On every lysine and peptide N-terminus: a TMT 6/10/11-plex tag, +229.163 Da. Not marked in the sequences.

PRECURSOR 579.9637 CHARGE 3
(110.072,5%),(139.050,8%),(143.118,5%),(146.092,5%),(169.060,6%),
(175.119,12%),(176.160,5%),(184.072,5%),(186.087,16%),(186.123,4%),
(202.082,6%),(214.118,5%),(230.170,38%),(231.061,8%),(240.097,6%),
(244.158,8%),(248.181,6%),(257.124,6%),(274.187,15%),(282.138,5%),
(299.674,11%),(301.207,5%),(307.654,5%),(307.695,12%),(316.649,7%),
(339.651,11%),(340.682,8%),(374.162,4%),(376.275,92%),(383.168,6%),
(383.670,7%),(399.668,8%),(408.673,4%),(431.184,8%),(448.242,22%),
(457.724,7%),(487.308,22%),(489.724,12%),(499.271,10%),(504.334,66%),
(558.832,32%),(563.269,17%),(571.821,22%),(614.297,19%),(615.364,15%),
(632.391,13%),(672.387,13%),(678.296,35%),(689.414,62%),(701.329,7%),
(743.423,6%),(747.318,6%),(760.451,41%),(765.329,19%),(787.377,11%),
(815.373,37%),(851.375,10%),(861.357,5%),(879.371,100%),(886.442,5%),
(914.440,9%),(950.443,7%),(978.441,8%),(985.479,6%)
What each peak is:
879.37,b6
376.28,y1
504.33,y2
689.41,y4
760.45,y5
230.17,tag ion
815.37,b6-CH4SO
678.30,b4
487.31,y2-NH3
448.24,b2
614.30,b4-CH4SO
765.33,b5
563.27,b3
186.09,internal GQ
615.36,y3-NH3
672.39,y4-NH3
632.39,y3
851.38,a6
499.27,b3-CH4SO
914.44,b7-CH4SO
231.06,internal DD
244.16,y2-NH3^2
978.44,b7
701.33,b5-CH4SO
950.44,a7
743.42,y5-NH3
202.08,internal SN
747.32,b5-H2O
985.48,b8-CH4SO
257.12,internal QQ
301.21,b1
861.36,b6-H2O
214.12,internal NV
184.07,internal SN-H2O
186.12,internal NV-CO
Assignment: AM(ox)DDSNVAGQQK (high)
Calculated mass: 1736.8769 Da | Cleavages seen: 11 of 11 | Protein match: Carnitine O-acetyltransferase (CRAT, A0A9L0RUL7) | Taxon: Equus caballus | Measured neutral mass: 1736.869 Da | Stretches of unproven order: none

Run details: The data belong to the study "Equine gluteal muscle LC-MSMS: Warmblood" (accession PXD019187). Biological source: Equus caballus. Conditions of this sample: strain: Warmblood; material: gluteus medius muscle; mixed groups: myofibrillar myopathy and control horses in one TMT10 set; extract: RIPA buffer protein extract, tryptic peptides. Proteolysis was carried out with trypsin. These spectra were measured on Q Exactive HF.